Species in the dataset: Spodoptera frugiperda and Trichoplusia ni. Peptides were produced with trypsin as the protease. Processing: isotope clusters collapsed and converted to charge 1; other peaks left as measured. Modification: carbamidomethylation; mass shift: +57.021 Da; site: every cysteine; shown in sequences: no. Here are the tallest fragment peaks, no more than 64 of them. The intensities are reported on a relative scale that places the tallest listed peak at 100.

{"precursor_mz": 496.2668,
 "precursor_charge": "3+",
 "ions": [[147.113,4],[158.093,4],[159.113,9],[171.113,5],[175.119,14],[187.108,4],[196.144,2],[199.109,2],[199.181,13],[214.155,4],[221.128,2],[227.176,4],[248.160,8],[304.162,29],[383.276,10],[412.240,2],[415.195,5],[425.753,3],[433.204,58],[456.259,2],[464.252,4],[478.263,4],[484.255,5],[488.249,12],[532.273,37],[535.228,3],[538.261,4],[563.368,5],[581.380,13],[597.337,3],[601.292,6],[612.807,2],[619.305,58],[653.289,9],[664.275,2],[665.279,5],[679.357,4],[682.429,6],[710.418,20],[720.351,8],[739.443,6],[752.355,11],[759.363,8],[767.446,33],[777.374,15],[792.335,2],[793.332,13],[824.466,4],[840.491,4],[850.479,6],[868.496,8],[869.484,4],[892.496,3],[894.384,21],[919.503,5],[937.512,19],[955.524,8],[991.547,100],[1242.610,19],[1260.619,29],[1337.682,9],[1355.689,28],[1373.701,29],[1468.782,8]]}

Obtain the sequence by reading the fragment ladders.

The 3+ precursor ion, m/z 496.2668, has neutral mass 1485.779 Da.

y fragments, read from the C-terminus, starting with one water and one proton (19.018):
y1 175.119: +156.101 = R
y2 304.162: +129.043 = E
y3 433.204: +129.042 = E
y4 532.273: +99.069 = V
y5 619.305: +87.032 = S
y6 720.351: +101.046 = T
y7 777.374: +57.023 = G
y(n) 1260.619: +483.245 = an unread stretch
y(n) 1373.701: +113.082 = L/I
Spacing between the final y ion and MH+: 113.08 = L/I

With a proton (1.007) as the starting point, the b ladder from the N-terminus reads:
b2 227.176: +226.169 = possibly L/I + L/I
b3 383.276: +156.100 = R
b5 581.380: +198.104 = perhaps P + T (order unknown)
b6 710.418: +129.038 = E
b7 767.446: +57.028 = G
b8 868.496: +101.050 = T
b9 955.524: +87.028 = S

That gives LLR[gap 198.104]EGTSVEER; these steps do not settle the rest. Leu and Ile weigh the same, so both are written L.

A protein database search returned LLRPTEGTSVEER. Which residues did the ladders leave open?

Gap 198.104 -> PT (198.100)
Whole peptide: calculated 1485.779 Da, measured 1485.779.

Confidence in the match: 0.99
Fragment assignments: y1-NH3 (158.093), internal-SV-CO (159.113), internal-PT-CO (171.113), y1 (175.119), internal-SV (187.108), internal-PT (199.109), a2 (199.181), b2 (227.176), y2 (304.162), b3 (383.276), y3-H2O (415.195), y3 (433.204), b9^2+ (478.263), internal-RPTE (484.255), y4 (532.273), b5-H2O (563.368), b5 (581.380), y5-H2O (601.292), y5 (619.305), a6 (682.429), b6 (710.418), y6 (720.351), a7 (739.443), y7-H2O (759.363), b7 (767.446), y7 (777.374), a8 (840.491), b8-H2O (850.479), b8 (868.496), b9-H2O (937.512), b9 (955.524), y11-H2O (1242.610), y11 (1260.619), y12-H2O (1355.689), y12 (1373.701)